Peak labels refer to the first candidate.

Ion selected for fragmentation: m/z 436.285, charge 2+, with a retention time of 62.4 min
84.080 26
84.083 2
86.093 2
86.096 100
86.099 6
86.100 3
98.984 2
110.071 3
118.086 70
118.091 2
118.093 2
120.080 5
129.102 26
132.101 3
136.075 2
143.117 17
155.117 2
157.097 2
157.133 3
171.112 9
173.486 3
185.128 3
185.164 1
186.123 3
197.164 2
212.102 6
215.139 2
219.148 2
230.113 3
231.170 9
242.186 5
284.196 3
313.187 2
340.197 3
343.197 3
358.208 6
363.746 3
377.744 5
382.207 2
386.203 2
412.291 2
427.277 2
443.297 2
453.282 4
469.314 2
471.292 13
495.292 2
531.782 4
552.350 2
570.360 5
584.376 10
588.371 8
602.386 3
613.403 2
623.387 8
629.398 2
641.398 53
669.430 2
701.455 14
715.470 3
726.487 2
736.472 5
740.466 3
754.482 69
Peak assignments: 118.086 y1 | 231.170 y2 | 588.371 y6 | 701.455 y7 | 171.112 b2 | 284.196 b3 | 412.291 b4 | 469.314 b5 | 570.360 b6 | 641.398 b7 | 754.482 b8 | 377.744 b8²⁺ | 552.350 b6-H2O | 623.387 b7-H2O | 736.472 b8-H2O | 143.117 a2 | 613.403 a7 | 726.487 a8 | 427.277 precursor-H2O²⁺ | 157.133 int AL-CO | 185.128 int AL | 186.123 int KG | 212.102 int GTA-H2O | 230.113 int GTA | 242.186 int LK | 343.197 int GTAL | 358.208 int KGTA | 84.080 imm. K-NH3 | 86.096 imm. L/I
Top hit: GLLKGTALV
ID confidence: almost certain
Modified residues: none
Chemical formula: C40H74N10O11
Intensity explained: 77%
Cleavages seen: 7 of 8
Species: Homo sapiens

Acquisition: The sample was prepared from Homo sapiens. Experimental condition: run type: fraction series; strain: SK-N-MC expressing HLA-A*02:01; material: cells; health: Ewing sarcoma; treatment: interferon gamma; dose: 100 IU/mL; time: 24 h; extract: HLA class I peptides (bb7.2 immunoprecipitation); fraction: 2. These are peptides measured without any protease digest. Fragmentation: HCD; instrument: Orbitrap Fusion.